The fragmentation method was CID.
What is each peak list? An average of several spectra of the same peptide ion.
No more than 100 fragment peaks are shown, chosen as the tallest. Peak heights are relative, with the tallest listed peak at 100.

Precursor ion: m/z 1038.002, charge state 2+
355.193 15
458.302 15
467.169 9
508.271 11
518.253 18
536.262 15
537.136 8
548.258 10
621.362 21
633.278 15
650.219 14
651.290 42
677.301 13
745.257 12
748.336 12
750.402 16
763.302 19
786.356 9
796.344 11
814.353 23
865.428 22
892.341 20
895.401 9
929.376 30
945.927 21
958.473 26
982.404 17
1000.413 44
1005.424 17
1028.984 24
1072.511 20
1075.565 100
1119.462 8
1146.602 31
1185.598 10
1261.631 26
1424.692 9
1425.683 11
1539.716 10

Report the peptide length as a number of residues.
18 residues long.

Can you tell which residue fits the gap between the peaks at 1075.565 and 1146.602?
The spacing of 71.037 matches alanine (A), whose residue mass is 71.037.

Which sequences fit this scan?
IATSYDYDAPIDEYGLLR
Posterior probability: 99%
Alternatives: none close

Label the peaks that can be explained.
  355.193 b4-H2O
  458.302 y4
  467.169 internal-TSYD
  508.271 a5
  518.253 b5-H2O
  536.262 b5
  621.362 y5
  633.278 b6-H2O
  651.290 b6
  750.402 y6
  786.356 a7
  796.344 b7-H2O
  814.353 b7
  865.428 y7
  895.401 y15++
  929.376 b8
  945.927 y16++
  982.404 b9-H2O
  1000.413 b9
  1028.984 precursor-H2O++
  1075.565 y9
  1146.602 y10
  1261.631 y11
  1424.692 y12
  1425.683 y12 isotope
  1539.716 y13

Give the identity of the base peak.
The peak at m/z 1075.565 is assigned to y9, which represents the last 9 residues (PIDEYGLLR), charge 1+.

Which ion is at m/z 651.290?
Ion b6 is the peak at m/z 651.290: the first 6 residues (IATSYD), charge 1+.

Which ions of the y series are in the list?
y4, y5, y6, y7, y9, y10, y11, y12, y13, y15 and y16.